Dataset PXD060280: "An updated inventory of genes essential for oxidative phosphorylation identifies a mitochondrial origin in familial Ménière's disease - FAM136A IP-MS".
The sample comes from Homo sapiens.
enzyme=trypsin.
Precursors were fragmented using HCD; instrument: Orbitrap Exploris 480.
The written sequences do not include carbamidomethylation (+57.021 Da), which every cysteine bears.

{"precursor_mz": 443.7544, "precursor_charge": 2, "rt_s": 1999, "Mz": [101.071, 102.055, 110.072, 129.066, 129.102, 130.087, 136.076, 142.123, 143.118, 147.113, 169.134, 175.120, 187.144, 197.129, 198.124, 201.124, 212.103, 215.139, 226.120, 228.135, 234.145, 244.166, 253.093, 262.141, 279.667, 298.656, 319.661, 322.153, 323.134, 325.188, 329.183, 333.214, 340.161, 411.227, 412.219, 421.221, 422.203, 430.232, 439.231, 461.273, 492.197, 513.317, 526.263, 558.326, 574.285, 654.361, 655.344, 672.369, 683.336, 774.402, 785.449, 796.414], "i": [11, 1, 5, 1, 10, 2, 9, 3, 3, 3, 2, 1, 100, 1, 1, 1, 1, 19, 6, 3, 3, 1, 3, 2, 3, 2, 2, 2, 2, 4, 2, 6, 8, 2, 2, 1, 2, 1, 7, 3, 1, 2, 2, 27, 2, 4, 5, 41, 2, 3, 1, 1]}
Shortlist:
#1 TINPQVSK 99%
Theoretical neutral mass: 885.4920 Da
Mass error: +2.6 ppm
Backbone bonds with an ion: 7 of 7
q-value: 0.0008
Protein: Mammaglobin-A (SCGB2A2, Q13296)
Position in protein: 32-39
Annotated peaks: 187.144 [a2]; 672.369 [y6]; 558.326 [y5]; 215.139 [b2]; 101.071 [immonium Q]; 129.102 [y1-H2O]; 340.161 [int(NPQ)]; 439.231 [int(NPQV)]; 333.214 [y3]; 226.120 [int(PQ)]; 655.344 [y6-NH3]; 325.188 [int(INP)]; 654.361 [y6-H2O]; 147.113 [y1]; 228.135 [int(IN)]; 234.145 [y2]; 461.273 [y4]; 279.667 [y5(2+)]; 329.183 [b3]; 412.219 [int(PQVS)]; 130.087 [y1-NH3]; 197.129 [b2-H2O]; 198.124 [int(PQ-CO)]; 212.103 [int(NP)]; 785.449 [y7]